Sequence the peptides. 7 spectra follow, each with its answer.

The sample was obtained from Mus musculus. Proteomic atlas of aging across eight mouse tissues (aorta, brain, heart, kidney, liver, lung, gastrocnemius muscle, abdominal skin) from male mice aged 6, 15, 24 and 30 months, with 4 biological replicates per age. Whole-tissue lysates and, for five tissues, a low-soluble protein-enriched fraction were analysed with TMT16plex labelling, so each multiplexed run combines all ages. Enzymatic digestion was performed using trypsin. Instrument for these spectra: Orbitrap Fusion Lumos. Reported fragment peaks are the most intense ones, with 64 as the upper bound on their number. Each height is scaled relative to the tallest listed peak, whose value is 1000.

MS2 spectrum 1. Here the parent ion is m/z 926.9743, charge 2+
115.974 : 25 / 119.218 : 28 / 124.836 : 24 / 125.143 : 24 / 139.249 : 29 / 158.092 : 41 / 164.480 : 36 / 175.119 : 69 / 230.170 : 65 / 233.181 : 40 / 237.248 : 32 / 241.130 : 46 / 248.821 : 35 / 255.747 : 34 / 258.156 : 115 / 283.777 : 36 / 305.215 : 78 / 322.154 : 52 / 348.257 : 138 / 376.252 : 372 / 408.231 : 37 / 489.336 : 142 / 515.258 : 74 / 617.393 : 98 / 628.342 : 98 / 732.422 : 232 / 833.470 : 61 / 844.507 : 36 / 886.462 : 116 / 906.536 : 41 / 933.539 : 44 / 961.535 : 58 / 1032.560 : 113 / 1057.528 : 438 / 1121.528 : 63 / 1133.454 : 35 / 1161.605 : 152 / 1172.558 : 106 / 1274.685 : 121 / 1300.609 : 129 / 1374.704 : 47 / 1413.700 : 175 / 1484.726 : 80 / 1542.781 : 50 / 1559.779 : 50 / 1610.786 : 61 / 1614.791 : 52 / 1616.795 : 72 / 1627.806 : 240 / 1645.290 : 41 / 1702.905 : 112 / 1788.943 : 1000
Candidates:
#1 [TMTpro]-ALQDTQAEIQEM[Oxidation]R | 99%
What each peak is:
* 175.119 = y1+
* 322.154 = y2+
* 1121.528 = y9+
* 376.252 = b1+
* 489.336 = b2+
* 617.393 = b3+
* 732.422 = b4+
* 833.470 = b5+
* 961.535 = b6+
* 1032.560 = b7+
* 1161.605 = b8+
* 1274.685 = b9+
* 158.092 = y1-NH3+
* 258.156 = y2-CH4SO+
* 515.258 = y4-CH4SO+
* 628.342 = y5-CH4SO+
* 1057.528 = y9-CH4SO+
* 1172.558 = y10-CH4SO+
* 1300.609 = y11-CH4SO+
* 1413.700 = y12-CH4SO+
* 348.257 = a1+
* 305.215 = whole tag

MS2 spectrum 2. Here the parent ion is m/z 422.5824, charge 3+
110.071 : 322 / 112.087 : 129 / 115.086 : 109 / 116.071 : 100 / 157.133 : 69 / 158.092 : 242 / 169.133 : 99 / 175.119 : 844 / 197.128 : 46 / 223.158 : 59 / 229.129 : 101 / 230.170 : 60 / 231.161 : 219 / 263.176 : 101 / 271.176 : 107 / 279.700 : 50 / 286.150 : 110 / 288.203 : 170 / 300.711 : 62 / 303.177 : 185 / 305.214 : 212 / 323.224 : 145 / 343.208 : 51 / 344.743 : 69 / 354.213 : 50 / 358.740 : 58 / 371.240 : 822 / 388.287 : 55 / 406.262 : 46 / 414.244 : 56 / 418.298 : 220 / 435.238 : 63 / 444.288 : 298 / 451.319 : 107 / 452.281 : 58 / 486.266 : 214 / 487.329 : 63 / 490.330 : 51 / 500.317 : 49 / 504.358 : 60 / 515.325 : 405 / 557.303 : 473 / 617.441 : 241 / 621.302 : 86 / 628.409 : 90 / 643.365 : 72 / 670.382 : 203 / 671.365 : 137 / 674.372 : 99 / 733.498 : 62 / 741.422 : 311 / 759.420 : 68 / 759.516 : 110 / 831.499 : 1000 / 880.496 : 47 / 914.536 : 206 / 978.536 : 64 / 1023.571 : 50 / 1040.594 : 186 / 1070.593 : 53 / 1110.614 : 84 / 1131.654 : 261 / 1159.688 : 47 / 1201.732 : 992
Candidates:
#1 [TMTpro]-RAIADM[Oxidation]LR | 99%
What each peak is:
* 175.119 = y1+
* 288.203 = y2+
* 435.238 = y3+
* 621.302 = y5+
* 231.161 = b1++
* 323.224 = b3++
* 358.740 = b4++
* 831.499 = b5+
* 978.536 = b6+
* 158.092 = y1-NH3+
* 271.176 = y2-NH3+
* 371.240 = y3-CH4SO+
* 486.266 = y4-CH4SO+
* 557.303 = y5-CH4SO+
* 741.422 = y7-CH4SO+
* 515.325 = b2-NH3+
* 628.409 = b3-NH3+
* 914.536 = b6-CH4SO+
* 504.358 = a2+
* 617.441 = a3+
* 112.087 = R-NH3 immonium
* 305.214 = whole tag

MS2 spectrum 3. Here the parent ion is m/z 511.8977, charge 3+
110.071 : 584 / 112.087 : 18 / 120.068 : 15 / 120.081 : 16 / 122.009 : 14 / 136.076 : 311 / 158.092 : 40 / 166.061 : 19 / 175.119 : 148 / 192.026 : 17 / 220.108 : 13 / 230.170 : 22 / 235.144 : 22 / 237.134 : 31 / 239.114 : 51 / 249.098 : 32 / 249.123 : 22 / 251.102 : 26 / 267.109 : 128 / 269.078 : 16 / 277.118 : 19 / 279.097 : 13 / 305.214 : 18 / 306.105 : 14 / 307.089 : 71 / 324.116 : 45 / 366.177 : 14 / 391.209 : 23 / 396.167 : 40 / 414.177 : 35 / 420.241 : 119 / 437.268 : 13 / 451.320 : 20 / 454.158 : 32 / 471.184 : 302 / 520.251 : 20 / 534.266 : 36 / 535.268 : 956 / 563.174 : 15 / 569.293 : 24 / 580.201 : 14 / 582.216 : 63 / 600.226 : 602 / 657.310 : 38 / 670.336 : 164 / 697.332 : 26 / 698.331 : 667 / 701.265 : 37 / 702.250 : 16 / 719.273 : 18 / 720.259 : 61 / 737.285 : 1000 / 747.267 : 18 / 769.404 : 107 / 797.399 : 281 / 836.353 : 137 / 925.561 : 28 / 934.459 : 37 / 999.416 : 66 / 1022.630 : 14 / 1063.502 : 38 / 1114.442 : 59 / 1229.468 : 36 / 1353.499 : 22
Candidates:
#1 [+304.2071]-DDYVHEFC[+45.9877]R | 90%
What each peak is:
* 175.119 = y1+
* 324.116 = y2+
* 471.184 = y3+
* 600.226 = y4+
* 737.285 = y5+
* 836.353 = y6+
* 999.416 = y7+
* 1114.442 = y8+
* 420.241 = b1+
* 535.268 = b2+
* 698.331 = b3+
* 797.399 = b4+
* 934.459 = b5+
* 1063.502 = b6+
* 158.092 = y1-NH3+
* 306.105 = y2-H2O+
* 307.089 = y2-NH3+
* 454.158 = y3-NH3+
* 582.216 = y4-H2O+
* 719.273 = y5-H2O+
* 720.259 = y5-NH3+
* 670.336 = a3+
* 769.404 = a4+
* 237.134 = VH internal
* 239.114 = HE-CO internal
* 249.098 = HE-H2O internal
* 249.123 = EF-CO internal
* 251.102 = DY-CO internal
* 267.109 = HE internal
* 277.118 = EF internal
* 279.097 = DY internal
* 366.177 = VHE internal
* 396.167 = HEF-H2O internal
* 414.177 = HEF internal
* 563.174 = HEFC[+45.9877] internal
* 110.071 = H immonium
* 112.087 = R-NH3 immonium
* 120.081 = F immonium
* 136.076 = Y immonium
* 305.214 = whole tag

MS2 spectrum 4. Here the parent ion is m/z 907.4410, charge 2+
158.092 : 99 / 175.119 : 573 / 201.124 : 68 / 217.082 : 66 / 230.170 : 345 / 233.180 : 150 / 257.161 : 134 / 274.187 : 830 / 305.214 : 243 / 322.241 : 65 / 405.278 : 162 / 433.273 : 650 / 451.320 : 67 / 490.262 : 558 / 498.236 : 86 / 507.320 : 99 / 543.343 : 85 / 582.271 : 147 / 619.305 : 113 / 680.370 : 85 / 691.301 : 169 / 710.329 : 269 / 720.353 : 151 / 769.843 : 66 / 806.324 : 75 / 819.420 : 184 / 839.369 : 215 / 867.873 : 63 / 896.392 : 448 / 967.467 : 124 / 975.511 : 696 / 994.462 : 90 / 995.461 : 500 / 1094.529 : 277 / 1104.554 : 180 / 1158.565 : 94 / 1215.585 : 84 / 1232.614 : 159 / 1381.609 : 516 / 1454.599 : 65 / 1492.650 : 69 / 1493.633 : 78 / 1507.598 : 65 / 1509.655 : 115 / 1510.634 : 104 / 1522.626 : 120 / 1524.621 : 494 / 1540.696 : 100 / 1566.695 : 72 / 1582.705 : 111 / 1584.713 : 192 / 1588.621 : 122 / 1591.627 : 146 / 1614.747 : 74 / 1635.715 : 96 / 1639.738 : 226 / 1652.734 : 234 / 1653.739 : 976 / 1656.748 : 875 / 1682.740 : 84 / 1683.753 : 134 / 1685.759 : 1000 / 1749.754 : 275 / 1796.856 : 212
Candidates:
#1 [+304.2071]-QC[+45.9877]QEGVVTESEVR | 90%
What each peak is:
* 175.119 = y1+
* 274.187 = y2+
* 490.262 = y4+
* 619.305 = y5+
* 720.353 = y6+
* 819.420 = y7+
* 975.511 = y9+
* 1104.554 = y10+
* 1232.614 = y11+
* 1381.609 = y12+
* 433.273 = b1+
* 582.271 = b2+
* 710.329 = b3+
* 839.369 = b4+
* 896.392 = b5+
* 995.461 = b6+
* 1094.529 = b7+
* 1540.696 = b11+
* 158.092 = y1-NH3+
* 257.161 = y2-NH3+
* 1215.585 = y11-NH3+
* 405.278 = a1+
* 967.467 = a6+
* 201.124 = VT internal
* 217.082 = ES internal
* 305.214 = whole tag

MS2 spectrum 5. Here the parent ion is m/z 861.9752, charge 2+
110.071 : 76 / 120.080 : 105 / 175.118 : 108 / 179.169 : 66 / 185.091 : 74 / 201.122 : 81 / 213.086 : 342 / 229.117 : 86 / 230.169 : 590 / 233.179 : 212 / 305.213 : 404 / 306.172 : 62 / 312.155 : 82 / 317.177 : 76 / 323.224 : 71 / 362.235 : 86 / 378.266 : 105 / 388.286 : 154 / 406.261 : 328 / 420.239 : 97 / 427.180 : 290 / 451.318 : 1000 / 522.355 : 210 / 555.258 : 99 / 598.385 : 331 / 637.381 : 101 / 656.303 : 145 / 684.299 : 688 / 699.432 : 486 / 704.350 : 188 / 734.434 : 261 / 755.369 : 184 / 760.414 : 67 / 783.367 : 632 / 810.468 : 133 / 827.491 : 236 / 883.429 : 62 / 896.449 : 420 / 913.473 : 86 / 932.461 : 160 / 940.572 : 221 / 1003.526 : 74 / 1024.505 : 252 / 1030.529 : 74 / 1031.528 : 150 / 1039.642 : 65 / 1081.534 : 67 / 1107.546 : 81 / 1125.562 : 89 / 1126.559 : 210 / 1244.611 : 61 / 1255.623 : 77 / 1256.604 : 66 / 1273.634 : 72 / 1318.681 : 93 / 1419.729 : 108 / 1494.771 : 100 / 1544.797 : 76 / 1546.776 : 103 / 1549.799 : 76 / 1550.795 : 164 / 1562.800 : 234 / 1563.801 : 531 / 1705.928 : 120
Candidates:
#1 [+304.2071]-TC[+45.9877]EVLQTFK[+304.2071] | 90%
What each peak is:
* 451.318 = y1+
* 598.385 = y2+
* 699.432 = y3+
* 827.491 = y4+
* 940.572 = y5+
* 1039.642 = y6+
* 406.261 = b1+
* 555.258 = b2+
* 684.299 = b3+
* 783.367 = b4+
* 896.449 = b5+
* 1024.505 = b6+
* 1125.562 = b7+
* 810.468 = y4-NH3+
* 1107.546 = b7-H2O+
* 378.266 = a1+
* 656.303 = a3+
* 755.369 = a4+
* 201.122 = EV-CO internal
* 229.117 = EV internal
* 120.080 = F immonium
* 305.213 = whole tag

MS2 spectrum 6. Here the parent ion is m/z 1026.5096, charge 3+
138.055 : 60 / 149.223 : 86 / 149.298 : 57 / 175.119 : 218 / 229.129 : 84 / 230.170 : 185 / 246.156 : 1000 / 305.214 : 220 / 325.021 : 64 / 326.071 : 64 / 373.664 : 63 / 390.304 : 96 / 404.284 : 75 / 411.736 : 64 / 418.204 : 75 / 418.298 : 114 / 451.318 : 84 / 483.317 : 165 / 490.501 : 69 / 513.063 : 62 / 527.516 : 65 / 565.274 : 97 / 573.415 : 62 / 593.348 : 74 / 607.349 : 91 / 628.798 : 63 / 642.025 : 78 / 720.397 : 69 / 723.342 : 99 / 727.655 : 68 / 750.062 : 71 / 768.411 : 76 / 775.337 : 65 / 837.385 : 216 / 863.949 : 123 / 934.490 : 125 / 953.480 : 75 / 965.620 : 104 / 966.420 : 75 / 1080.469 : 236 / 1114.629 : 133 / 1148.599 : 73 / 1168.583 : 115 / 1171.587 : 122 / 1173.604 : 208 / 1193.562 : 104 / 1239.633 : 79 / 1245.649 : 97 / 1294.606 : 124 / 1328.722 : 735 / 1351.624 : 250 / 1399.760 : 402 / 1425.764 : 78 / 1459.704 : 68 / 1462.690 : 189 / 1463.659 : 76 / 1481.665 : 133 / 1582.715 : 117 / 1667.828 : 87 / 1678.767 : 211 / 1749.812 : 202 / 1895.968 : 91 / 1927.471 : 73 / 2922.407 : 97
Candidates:
#1 [+304.2071]-IK[+304.2071]DC[+45.9877]VDAPTEGTLNENASFGDAR | 90%
What each peak is:
* 175.119 = y1+
* 246.156 = y2+
* 418.204 = y4+
* 565.274 = y5+
* 723.342 = y7+
* 837.385 = y8+
* 966.420 = y9+
* 1080.469 = y10+
* 1193.562 = y11+
* 1294.606 = y12+
* 1351.624 = y13+
* 1678.767 = y16+
* 1749.812 = y17+
* 418.298 = b1+
* 965.620 = b3+
* 483.317 = b3++
* 1114.629 = b4+
* 607.349 = b5++
* 1328.722 = b6+
* 1399.760 = b7+
* 863.949 = b10++
* 229.129 = y2-NH3+
* 390.304 = a1+
* 305.214 = whole tag

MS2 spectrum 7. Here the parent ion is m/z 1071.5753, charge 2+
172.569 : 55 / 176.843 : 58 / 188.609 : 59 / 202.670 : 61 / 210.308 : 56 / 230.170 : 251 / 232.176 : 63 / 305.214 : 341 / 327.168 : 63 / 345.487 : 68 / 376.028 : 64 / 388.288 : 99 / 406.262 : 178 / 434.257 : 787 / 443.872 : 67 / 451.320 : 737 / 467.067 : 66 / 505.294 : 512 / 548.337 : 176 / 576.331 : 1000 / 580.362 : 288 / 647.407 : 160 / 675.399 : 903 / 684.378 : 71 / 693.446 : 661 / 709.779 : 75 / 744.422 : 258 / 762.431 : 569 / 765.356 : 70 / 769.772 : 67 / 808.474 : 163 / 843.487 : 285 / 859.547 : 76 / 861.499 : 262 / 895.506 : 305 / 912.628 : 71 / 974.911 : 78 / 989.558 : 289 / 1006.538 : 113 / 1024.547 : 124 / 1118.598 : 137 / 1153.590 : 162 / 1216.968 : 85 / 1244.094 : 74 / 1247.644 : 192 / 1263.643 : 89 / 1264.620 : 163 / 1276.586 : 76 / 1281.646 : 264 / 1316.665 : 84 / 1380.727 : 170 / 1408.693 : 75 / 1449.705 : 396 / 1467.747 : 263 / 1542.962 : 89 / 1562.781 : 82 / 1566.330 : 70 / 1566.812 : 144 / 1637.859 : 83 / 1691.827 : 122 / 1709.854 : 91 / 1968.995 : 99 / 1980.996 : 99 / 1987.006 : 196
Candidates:
#1 [TMTpro]-EAAVSVQEESDLEK[TMTpro] | 99%
What each peak is:
* 451.320 = y1+
* 580.362 = y2+
* 693.446 = y3+
* 808.474 = y4+
* 895.506 = y5+
* 1024.547 = y6+
* 1153.590 = y7+
* 1281.646 = y8+
* 1380.727 = y9+
* 1467.747 = y10+
* 1566.812 = y11+
* 1637.859 = y12+
* 434.257 = b1+
* 505.294 = b2+
* 576.331 = b3+
* 675.399 = b4+
* 762.431 = b5+
* 861.499 = b6+
* 989.558 = b7+
* 1118.598 = b8+
* 1247.644 = b9+
* 1449.705 = b11+
* 1562.781 = b12+
* 1691.827 = b13+
* 1006.538 = y6-H2O+
* 1263.643 = y8-H2O+
* 1264.620 = y8-NH3+
* 744.422 = b5-H2O+
* 843.487 = b6-H2O+
* 1316.665 = b10-H2O+
* 406.262 = a1+
* 548.337 = a3+
* 647.407 = a4+
* 305.214 = whole tag